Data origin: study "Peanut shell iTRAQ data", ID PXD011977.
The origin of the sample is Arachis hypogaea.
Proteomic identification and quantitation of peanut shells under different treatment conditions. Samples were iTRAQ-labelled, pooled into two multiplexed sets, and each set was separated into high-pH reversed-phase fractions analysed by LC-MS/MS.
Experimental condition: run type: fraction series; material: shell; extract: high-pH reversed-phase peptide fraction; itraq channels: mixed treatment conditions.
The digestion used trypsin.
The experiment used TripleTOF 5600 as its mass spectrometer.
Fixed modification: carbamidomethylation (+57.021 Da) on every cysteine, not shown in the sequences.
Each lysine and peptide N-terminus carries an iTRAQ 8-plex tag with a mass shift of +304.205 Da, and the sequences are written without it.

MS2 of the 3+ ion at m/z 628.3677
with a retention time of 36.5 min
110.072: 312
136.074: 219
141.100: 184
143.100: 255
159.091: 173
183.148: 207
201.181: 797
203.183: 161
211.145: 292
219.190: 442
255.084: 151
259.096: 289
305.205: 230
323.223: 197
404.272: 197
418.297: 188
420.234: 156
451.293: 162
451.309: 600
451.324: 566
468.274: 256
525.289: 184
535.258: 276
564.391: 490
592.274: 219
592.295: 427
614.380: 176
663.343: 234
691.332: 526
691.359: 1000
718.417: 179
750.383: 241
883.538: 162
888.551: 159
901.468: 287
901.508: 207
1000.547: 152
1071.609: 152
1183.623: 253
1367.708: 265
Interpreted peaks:
451.324 y_1 +K
883.538 y_5
420.234 b_1 +D
535.258 b_2 +D
592.295 b_3 +G
691.359 b_4 +V
901.508 b_6 +PL
1000.547 b_7 +V
1071.609 b_8 +A
Sequence: DDGVPLVAFTLK (99%)
Elemental formula: C73[13C]14H143N19[15N]2O24
Calculated mass: 1882.1025 Da
Precursor mass error: -11.3 ppm
Intensity explained: 27%
Backbone bonds with an ion: 8 of 11
Observed mass: 1882.081 Da
Residues whose order the peaks leave open: P5-L6, F9-L11